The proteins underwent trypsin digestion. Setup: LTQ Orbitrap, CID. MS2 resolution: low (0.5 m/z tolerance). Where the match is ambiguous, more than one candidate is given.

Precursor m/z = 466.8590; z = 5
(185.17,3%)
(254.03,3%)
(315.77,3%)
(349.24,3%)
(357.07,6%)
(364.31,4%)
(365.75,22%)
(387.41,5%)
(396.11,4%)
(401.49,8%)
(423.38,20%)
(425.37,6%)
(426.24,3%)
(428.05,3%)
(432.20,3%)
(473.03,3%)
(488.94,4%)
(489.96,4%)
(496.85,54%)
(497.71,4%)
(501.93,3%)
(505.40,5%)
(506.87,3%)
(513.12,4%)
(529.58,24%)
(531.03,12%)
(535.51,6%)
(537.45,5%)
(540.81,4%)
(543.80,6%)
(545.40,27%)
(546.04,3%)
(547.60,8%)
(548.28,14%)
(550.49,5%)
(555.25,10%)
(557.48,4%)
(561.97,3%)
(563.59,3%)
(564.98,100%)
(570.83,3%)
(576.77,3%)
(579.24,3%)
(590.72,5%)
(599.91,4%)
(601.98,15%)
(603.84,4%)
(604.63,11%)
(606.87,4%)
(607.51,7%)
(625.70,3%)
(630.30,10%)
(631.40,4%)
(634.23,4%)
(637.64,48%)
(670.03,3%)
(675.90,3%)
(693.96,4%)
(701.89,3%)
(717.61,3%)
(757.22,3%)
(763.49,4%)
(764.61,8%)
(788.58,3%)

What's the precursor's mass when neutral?
The expression (m/z − 1.00728) × 5 evaluates to 2329.259 Da.

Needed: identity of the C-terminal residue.
Arginine [R].

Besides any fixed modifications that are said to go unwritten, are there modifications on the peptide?
No, none to report.

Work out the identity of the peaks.
* 349.24 = y(3)
* 365.75 = y(6)^2
* 423.38 = y(7)^2
* 529.58 = y(9)^2
* 564.98 = y(10)^2
* 496.85 = b(9)^2
* 545.40 = b(10)^2
* 601.98 = b(11)^2
* 637.64 = b(12)^2

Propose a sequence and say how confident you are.
KLDAGHELQPLAIVDQRPSSR, probability 0.99